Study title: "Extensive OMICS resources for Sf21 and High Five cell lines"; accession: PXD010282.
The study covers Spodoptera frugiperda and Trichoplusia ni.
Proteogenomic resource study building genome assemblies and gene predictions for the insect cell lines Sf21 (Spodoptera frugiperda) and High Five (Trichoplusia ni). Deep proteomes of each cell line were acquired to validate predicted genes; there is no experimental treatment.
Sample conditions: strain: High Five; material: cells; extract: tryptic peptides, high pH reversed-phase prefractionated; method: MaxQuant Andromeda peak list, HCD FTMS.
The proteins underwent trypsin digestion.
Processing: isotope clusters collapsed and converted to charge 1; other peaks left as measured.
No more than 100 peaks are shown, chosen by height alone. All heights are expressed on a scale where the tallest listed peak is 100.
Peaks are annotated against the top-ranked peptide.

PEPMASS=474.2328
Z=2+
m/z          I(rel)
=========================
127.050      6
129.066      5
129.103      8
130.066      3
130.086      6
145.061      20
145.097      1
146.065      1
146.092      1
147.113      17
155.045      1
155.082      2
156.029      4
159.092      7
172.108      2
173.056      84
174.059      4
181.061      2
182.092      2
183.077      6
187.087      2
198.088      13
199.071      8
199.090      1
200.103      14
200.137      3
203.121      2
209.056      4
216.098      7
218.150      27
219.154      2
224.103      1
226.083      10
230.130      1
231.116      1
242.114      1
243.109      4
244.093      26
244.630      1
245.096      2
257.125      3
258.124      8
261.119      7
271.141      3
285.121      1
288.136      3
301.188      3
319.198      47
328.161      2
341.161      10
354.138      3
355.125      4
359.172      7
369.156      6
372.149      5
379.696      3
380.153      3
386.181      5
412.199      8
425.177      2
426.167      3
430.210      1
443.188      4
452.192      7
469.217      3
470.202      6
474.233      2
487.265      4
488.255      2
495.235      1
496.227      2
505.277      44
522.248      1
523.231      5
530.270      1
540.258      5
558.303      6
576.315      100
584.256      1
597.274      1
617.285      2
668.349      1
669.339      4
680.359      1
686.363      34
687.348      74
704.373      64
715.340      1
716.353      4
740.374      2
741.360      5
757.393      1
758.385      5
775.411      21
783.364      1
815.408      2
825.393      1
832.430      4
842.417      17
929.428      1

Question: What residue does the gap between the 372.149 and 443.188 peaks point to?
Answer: The gap is 71.039, which matches alanine (A), residue mass 71.037.

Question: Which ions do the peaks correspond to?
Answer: 147.11 = y1 +K; 218.15 = y2 +A; 319.20 = y3 +T; 505.28 = y4 +W; 576.32 = y5 +A; 704.37 = y6 +Q; 775.41 = y7 +A; 832.43 = y8 +G; 173.06 = b2 +DG; 244.09 = b3 +A; 372.15 = b4 +Q; 443.19 = b5 +A; 129.10 = y1-H2O; 130.09 = y1-NH3; 301.19 = y3-H2O; 487.27 = y4-H2O; 488.26 = y4-NH3; 244.63 = y4-NH3^2+; 558.30 = y5-H2O; 686.36 = y6-H2O; 687.35 = y6-NH3; 757.39 = y7-H2O; 758.39 = y7-NH3; 379.70 = y7-NH3^2+; 815.41 = y8-NH3; 155.05 = b2-H2O; 226.08 = b3-H2O; 354.14 = b4-H2O; 355.13 = b4-NH3; 425.18 = b5-H2O; 426.17 = b5-NH3; 145.06 = a2; 216.10 = a3; 474.23 = precursor^2+; 129.07 = int. GA; 172.11 = int. AQ-CO; 200.10 = int. AQ; 230.13 = int. AW-CO; 257.13 = int. GAQ; 258.12 = int. AW; 271.14 = int. AQA; 288.14 = int. WT; 328.16 = int. GAQA; 341.16 = int. AWT-H2O; 359.17 = int. AWT; 386.18 = int. QAW; 430.21 = int. AWTA; 159.09 = imm(W); 146.07 = a2 iso1; 174.06 = b2 iso1; 219.15 = y2 iso1; 245.10 = b3 iso1

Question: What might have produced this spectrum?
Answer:
#1 DGAQAWTAK	99%

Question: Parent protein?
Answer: LDLR chaperone boca-like (LOC113498965, A0A7E5W366, Trichoplusia ni), residues 143 to 151.

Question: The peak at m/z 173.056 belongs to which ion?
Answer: m/z 173.056: b2, the first 2 residues (DG), charge 1+.

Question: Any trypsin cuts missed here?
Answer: Missed cleavages: none.

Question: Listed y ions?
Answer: y1, y2, y3, y4, y5, y6, y7 and y8.